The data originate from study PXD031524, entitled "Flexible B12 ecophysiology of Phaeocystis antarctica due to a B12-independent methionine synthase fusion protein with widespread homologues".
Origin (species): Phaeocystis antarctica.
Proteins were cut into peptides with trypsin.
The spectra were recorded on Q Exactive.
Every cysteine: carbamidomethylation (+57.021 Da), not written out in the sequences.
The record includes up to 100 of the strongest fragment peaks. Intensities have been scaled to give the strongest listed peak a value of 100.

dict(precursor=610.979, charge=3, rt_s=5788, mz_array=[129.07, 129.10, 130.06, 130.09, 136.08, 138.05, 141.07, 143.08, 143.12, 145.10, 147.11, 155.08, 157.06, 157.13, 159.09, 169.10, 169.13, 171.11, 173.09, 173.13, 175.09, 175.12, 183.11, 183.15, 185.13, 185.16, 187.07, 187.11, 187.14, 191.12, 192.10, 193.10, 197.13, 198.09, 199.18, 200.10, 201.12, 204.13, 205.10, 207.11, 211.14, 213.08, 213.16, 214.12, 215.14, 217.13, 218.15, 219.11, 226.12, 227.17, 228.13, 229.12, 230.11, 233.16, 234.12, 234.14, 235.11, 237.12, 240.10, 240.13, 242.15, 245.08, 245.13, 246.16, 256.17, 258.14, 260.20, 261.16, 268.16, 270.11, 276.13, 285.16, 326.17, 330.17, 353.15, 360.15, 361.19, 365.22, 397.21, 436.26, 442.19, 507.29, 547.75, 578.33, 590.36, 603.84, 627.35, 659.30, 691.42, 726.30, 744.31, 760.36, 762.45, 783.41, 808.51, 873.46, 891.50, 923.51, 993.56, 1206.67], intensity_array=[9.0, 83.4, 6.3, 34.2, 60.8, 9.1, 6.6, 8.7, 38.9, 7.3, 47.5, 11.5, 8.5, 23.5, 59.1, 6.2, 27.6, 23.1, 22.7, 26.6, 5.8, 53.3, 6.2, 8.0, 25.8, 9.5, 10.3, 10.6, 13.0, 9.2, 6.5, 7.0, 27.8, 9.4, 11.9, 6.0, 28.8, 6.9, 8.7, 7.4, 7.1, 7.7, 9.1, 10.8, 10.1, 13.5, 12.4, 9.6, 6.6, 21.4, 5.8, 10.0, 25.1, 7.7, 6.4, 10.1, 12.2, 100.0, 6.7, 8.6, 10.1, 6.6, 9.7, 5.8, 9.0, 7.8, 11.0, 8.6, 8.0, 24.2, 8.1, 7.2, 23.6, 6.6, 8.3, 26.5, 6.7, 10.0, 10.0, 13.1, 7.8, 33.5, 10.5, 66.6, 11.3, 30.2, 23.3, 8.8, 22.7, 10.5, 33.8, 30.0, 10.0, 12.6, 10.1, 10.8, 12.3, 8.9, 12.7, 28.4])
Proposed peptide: AGSSPGDTAPVEALAAAFAK
Chance of being right: 99%
Modifications: none
Formula: C80H127N21O28
Explained intensity: 31%
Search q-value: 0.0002
Observed mass: 1829.915 Da
Residues the ladder does not order: A1-G2, S3-A9, P10-V11
Ion assignments: 129.07 b2; 129.10 y1-H2O; 130.09 y1-NH3; 147.11 y1; 183.11 y3²⁺; 198.09 b3-H2O; 201.12 y2-NH3; 214.12 int(AAA); 218.15 y2; 256.17 int(ALA); 268.16 int(APV); 270.11 int(PGD); 326.17 int(PVE); 361.19 int(AAAF); 365.22 y3; 397.21 int(APVE); 436.26 y4; 507.29 y5; 578.33 y6; 691.42 y7; 726.30 b9-H2O; 744.31 b9; 762.45 y8; 891.50 y9